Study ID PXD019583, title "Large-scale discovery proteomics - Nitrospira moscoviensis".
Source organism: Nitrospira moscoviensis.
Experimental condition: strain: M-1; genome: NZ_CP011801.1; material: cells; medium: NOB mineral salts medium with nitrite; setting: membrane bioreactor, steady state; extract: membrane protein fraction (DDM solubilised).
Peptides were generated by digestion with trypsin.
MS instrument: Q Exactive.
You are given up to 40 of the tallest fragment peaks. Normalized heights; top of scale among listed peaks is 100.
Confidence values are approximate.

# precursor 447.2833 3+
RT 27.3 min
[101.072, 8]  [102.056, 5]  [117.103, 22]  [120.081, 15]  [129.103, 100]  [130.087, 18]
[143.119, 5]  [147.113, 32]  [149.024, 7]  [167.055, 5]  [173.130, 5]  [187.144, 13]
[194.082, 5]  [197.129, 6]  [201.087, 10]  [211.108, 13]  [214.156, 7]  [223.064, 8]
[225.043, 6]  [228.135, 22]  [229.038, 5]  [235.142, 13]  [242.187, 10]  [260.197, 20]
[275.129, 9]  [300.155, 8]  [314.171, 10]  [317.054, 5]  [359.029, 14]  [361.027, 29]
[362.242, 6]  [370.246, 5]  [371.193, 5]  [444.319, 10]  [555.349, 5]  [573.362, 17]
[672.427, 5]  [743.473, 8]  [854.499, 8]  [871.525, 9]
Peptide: VQIKQAVEALLK (confidence 99%)
Calculated monoisotopic mass: 1338.8235 Da; Precursor error: +3.4 ppm; Explained intensity: 64%; From protein: Large ribosomal subunit protein uL23 (rplW, A0A0K2G9I7); Position in protein: 39-50; Species: Nitrospira moscoviensis; Measured neutral mass: 1338.828 Da
Interpreted peaks: {"y1+": 147.113, "y2+": 260.197, "y3++": 187.144, "y4+": 444.319, "y5+": 573.362, "y6+": 672.427, "y7+": 743.473, "y8+": 871.525, "b2+": 228.135, "y1-H2O+": 129.103, "y1-NH3+": 130.087, "y2-H2O+": 242.187, "y5-H2O+": 555.349, "y8-NH3+": 854.499, "b2-NH3+": 211.108, "internal AVE": 300.155, "internal EAL": 314.171, "internal QIK": 370.246, "internal AVEA": 371.193, "Imm-Q": 101.072, "Imm-E": 102.056}